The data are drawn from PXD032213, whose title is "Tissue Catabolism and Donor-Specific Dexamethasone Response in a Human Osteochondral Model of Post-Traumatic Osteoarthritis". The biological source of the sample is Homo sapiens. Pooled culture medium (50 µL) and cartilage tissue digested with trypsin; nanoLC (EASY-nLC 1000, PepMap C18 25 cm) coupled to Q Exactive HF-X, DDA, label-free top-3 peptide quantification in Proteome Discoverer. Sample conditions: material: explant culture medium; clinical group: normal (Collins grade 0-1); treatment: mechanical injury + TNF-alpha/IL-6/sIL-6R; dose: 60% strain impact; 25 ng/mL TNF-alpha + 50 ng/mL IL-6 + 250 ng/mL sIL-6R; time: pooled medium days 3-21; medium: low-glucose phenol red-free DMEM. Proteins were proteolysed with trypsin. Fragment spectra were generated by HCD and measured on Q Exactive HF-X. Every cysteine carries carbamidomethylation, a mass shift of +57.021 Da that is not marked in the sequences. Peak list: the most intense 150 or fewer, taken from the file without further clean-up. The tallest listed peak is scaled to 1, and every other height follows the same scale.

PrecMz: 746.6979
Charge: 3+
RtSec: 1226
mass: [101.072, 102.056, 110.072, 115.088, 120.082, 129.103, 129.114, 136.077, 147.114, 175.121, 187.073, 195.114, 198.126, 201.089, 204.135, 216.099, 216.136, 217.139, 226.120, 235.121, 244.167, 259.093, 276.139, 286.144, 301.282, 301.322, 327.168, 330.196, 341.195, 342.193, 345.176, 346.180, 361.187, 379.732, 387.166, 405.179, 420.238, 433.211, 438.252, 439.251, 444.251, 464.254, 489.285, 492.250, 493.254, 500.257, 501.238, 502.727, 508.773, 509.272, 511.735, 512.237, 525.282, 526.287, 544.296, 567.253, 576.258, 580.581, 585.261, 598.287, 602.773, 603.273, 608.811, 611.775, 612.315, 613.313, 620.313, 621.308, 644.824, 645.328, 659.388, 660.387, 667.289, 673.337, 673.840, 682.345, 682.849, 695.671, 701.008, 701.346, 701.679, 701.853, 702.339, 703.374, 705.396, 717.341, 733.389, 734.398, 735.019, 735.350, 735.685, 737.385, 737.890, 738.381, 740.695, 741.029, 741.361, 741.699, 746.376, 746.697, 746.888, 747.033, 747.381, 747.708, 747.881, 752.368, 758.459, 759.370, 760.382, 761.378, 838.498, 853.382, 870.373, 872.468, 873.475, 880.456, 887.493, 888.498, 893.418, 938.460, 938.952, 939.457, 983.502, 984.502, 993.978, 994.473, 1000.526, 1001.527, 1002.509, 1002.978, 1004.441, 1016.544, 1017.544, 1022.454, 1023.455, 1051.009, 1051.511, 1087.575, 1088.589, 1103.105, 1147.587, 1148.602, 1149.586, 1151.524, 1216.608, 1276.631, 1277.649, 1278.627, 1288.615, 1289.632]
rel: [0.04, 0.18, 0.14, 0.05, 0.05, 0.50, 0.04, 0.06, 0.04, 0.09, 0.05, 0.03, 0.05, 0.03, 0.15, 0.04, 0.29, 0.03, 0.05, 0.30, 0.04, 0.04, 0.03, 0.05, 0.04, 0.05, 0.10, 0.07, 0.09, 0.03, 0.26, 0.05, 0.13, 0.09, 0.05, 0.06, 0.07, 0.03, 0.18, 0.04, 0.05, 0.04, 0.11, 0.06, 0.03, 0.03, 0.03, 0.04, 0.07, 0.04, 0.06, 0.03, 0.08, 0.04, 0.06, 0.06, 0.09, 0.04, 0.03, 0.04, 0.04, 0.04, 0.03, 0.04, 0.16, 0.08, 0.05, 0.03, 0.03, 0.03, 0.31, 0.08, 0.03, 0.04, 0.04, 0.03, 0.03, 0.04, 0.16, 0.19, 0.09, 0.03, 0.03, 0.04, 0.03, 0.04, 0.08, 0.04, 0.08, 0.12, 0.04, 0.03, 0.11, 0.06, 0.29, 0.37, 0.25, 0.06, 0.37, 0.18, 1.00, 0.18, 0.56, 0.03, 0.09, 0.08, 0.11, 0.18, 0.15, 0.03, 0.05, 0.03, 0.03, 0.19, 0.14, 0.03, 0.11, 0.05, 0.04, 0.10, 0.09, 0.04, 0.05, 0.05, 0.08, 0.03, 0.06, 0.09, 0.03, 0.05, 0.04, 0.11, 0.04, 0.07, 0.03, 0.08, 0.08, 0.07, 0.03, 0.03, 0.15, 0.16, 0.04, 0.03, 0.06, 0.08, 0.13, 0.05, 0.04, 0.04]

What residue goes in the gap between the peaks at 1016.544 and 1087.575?
Spacing 71.031 -> alanine (A), residue mass 71.037.

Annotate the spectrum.
175.121 = y1 +R, 361.187 = y3 +GE, 489.285 = y4 +K, 659.388 = y6 +GL, 330.196 = y6^2, 758.459 = y7 +V, 379.732 = y7^2, 887.493 = y8 +E, 444.251 = y8^2, 1016.544 = y9 +E, 508.773 = y9^2, 1087.575 = y10 +A, 544.296 = y10^2, 1216.608 = y11 +E, 608.811 = y11^2, 673.337 = y12^2 +E, 752.368 = y14^2 +TG, 938.460 = y18^2, 1051.009 = y20^2 +PQ, 701.008 = y20^3, 235.121 = b2 +HP, 620.313 = b6, 893.418 = b9 +DTG, 1022.454 = b10 +E, 511.735 = b10^2, 1151.524 = b11 +E, 576.258 = b11^2, 611.775 = b12^2 +A, 500.257 = y9-NH3^2, 993.978 = y19-NH3^2, 345.176 = b3-H2O, 717.341 = b7-H2O, 1004.441 = b10-H2O, 502.727 = b10-H2O^2, 567.253 = b11-H2O^2, 602.773 = b12-H2O^2, 667.289 = b13-H2O^2, 740.695 = p-H2O^3, 746.697 = p^3, 286.144 = int EVG, 598.287 = int PQGSLD, 101.072 = Imm-Q, 102.056 = Imm-E, 110.072 = Imm-H, 129.114 = Imm-R, 346.180 = b3-H2O iso1, 509.272 = y9^2 iso1, 512.237 = b10^2 iso1, 603.273 = b12-H2O^2 iso1, 660.387 = y6 iso1, 673.840 = y12^2 iso1, 701.346 = y20^3 iso1, 701.679 = y20^3 iso2, 741.029 = p-H2O^3 iso1, 741.361 = p-H2O^3 iso2, 741.699 = p-H2O^3 iso3, 747.033 = p^3 iso1, 888.498 = y8 iso1, 994.473 = y19-NH3^2 iso1, 1017.544 = y9 iso1, 1023.455 = b10 iso1, 1051.511 = y20^2 iso1

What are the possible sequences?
{"HPQGSLDTGEEAEEVGLKGER": "99%"}
Apparently also in the isolation window: SKEFQLFSSPHGK [z=2] - 147.114 = y1, 204.135 = y2, 216.136 = b2, 341.195 = y3, 438.252 = y4, 492.250 = b4, 525.282 = y5, 612.315 = y6, 733.389 = b6, 872.468 = y8, 1000.526 = y9